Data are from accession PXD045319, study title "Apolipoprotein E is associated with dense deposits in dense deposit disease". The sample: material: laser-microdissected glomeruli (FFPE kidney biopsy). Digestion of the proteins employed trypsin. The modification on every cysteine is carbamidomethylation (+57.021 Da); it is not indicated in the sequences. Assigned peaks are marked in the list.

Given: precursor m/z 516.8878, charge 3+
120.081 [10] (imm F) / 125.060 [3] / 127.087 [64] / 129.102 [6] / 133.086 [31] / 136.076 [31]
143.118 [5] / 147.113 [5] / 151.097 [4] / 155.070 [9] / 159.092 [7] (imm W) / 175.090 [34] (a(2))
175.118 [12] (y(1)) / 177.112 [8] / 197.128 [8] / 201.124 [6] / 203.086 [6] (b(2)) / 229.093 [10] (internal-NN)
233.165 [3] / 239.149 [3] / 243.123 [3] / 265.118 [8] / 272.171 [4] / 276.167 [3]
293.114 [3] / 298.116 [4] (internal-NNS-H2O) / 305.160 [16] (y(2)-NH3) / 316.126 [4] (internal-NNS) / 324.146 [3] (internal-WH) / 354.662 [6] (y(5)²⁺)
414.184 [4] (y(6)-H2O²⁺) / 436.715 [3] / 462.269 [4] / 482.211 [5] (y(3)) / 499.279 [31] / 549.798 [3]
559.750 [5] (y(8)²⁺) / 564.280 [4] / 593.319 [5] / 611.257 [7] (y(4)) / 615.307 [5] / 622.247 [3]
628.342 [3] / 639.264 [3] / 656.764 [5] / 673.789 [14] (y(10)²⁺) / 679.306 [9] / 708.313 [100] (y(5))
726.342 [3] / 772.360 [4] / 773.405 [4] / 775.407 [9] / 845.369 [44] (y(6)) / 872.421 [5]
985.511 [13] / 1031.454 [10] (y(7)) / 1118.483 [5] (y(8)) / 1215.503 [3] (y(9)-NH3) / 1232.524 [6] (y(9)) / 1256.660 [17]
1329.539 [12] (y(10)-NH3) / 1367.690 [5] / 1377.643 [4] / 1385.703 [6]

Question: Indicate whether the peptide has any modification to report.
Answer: Modifications to report: none.

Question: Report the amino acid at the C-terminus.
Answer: R, arginine.

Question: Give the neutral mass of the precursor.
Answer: The m/z less the proton mass (1.00728), all multiplied by 3, is 1547.642 Da.

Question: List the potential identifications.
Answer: AMNNSWHPECFR 0.99

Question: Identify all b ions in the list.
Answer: b2.

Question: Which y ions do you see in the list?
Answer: y1, y3, y4, y5, y6, y7, y8, y9 and y10.

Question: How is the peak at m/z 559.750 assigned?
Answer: m/z 559.750 corresponds to y(8)²⁺, i.e. the last 8 residues (SWHPECFR), charge 2+.